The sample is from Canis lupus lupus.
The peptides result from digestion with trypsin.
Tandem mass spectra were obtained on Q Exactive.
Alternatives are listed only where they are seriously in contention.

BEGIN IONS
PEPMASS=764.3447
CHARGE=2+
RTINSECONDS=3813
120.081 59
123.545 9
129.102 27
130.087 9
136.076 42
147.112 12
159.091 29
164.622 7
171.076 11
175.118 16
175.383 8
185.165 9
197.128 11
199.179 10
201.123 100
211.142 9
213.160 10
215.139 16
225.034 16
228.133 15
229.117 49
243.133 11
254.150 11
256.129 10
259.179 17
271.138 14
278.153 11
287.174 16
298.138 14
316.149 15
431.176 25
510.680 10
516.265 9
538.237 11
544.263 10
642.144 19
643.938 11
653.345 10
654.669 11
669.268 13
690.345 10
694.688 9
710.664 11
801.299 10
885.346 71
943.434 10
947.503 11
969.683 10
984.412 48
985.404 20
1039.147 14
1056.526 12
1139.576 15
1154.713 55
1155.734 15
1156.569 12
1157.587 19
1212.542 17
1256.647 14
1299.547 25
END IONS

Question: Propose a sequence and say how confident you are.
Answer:
1. DLSDLVSEMEMMK - high, 99%

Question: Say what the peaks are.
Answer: 201.123 [a2], 885.346 [y7], 229.117 [b2], 984.412 [y8], 129.102 [y1-H2O], 431.176 [b4], 1299.547 [y11], 1212.542 [y10], 316.149 [b3], 298.138 [b3-H2O], 669.268 [y5], 147.112 [y1], 278.153 [y2], 538.237 [y4], 544.263 [b5], 516.265 [a5], 130.087 [y1-NH3]

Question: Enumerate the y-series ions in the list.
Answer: y1, y2, y4, y5, y7, y8, y10 and y11.